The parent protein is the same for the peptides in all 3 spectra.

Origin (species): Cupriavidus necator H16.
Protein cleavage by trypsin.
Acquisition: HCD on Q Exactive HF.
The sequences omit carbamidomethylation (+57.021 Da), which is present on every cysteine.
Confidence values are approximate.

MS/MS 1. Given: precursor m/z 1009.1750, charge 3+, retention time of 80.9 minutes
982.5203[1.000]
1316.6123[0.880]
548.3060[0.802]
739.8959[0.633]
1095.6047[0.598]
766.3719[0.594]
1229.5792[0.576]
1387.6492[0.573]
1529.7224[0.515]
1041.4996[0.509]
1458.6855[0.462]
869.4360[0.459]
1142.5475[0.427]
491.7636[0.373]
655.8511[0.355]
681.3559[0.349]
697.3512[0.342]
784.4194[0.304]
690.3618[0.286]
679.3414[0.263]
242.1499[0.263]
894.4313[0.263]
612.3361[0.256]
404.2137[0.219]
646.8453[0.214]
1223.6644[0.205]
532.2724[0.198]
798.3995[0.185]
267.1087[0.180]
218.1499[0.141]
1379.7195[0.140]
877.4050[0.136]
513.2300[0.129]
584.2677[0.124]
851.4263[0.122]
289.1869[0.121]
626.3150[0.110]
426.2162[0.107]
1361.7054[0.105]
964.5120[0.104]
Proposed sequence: APAGSEAITALLQSSVAAASSTFQSFQDAAK
Reliability: 98%
Peak annotations: 218.1499 is y2, 242.1499 is int. LQ, 289.1869 is y3, 404.2137 is y4, 513.2300 is b6, 532.2724 is y5, 584.2677 is b7, 679.3414 is y6, 697.3512 is b8, 766.3719 is y7, 798.3995 is b9, 851.4263 is b10-H2O, 869.4360 is b10, 877.4050 is y8-NH3, 894.4313 is y8, 964.5120 is b11-H2O, 982.5203 is b11, 1041.4996 is y9, 1095.6047 is b12, 1142.5475 is y10, 1223.6644 is b13, 1229.5792 is y11, 1316.6123 is y12, 1379.7195 is b15-H2O, 1387.6492 is y13, 1458.6855 is y14, 1529.7224 is y15

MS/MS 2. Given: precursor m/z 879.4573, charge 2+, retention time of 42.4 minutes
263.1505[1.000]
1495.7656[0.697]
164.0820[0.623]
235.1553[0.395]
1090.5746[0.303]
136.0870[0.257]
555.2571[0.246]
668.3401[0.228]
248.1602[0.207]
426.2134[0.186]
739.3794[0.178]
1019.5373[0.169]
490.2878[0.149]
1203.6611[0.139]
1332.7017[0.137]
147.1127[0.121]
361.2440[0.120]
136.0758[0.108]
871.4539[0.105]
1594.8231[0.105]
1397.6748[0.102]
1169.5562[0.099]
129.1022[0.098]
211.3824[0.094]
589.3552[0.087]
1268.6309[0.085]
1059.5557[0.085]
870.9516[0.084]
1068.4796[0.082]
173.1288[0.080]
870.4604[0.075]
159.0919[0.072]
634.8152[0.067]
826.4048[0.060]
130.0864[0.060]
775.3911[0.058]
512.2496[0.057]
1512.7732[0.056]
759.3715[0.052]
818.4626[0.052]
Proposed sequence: [+26.0157]-HVYEIASNTQVELTK
Reliability: 85%
Peak annotations: 129.1022 is y1-H2O, 130.0864 is y1-NH3, 136.0758 is Imm-Y, 136.0870 is a1, 147.1127 is y1, 164.0820 is b1, 235.1553 is a2, 248.1602 is y2, 263.1505 is b2, 361.2440 is y3, 426.2134 is b3, 490.2878 is y4, 512.2496 is b9-H2O²⁺, 555.2571 is b4, 589.3552 is y5, 634.8152 is b11²⁺, 668.3401 is b5, 739.3794 is b6, 818.4626 is y7, 826.4048 is b7, 870.4604 is precursor-H2O²⁺, 870.9516 is precursor-NH3²⁺, 871.4539 is precursor-NH3²⁺ isotope, 1019.5373 is y9, 1090.5746 is y10, 1169.5562 is b10, 1203.6611 is y11, 1268.6309 is b11, 1332.7017 is y12, 1397.6748 is b12, 1495.7656 is y13, 1594.8231 is y14

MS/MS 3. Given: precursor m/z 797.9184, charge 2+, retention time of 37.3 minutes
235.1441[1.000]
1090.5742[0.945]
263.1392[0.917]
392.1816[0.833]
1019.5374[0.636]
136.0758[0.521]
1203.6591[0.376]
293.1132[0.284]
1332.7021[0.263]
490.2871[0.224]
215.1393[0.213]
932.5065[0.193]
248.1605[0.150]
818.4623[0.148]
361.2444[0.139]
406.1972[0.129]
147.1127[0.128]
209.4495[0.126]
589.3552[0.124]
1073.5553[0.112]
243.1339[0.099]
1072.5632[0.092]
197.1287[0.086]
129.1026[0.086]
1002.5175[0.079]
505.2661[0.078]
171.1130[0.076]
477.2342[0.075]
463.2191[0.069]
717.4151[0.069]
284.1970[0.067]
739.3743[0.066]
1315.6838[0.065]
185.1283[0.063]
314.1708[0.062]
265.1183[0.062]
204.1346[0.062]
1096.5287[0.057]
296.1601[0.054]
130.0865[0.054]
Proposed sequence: VYEIASNTQVELTK
Reliability: 99%
Peak annotations: 129.1026 is y1-H2O, 130.0865 is y1-NH3, 136.0758 is Imm-Y, 147.1127 is y1, 185.1283 is int. IA, 197.1287 is int. LT-H2O, 215.1393 is int. LT, 235.1441 is a2, 243.1339 is int. EI, 248.1605 is y2, 263.1392 is b2, 265.1183 is int. YE-CO, 293.1132 is int. YE, 296.1601 is int. EIA-H2O, 314.1708 is int. EIA, 361.2444 is y3, 392.1816 is b3, 406.1972 is int. YEI, 477.2342 is int. YEIA, 490.2871 is y4, 505.2661 is b4, 589.3552 is y5, 717.4151 is y6, 739.3743 is y13-H2O²⁺, 818.4623 is y7, 932.5065 is y8, 1002.5175 is y9-NH3, 1019.5374 is y9, 1072.5632 is y10-H2O, 1073.5553 is y10-NH3, 1090.5742 is y10, 1203.6591 is y11, 1315.6838 is y12-NH3, 1332.7021 is y12

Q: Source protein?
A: Phasin (PHA-granule associated protein) (phaP3, Q0K9Q2).

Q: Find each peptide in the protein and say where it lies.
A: HVYEIASNTQVELTK (86-100), VYEIASNTQVELTK (87-100), APAGSEAITALLQSSVAAASSTFQSFQDAAK (124-154).

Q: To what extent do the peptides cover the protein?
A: They cover 46 of 185 residues (25%).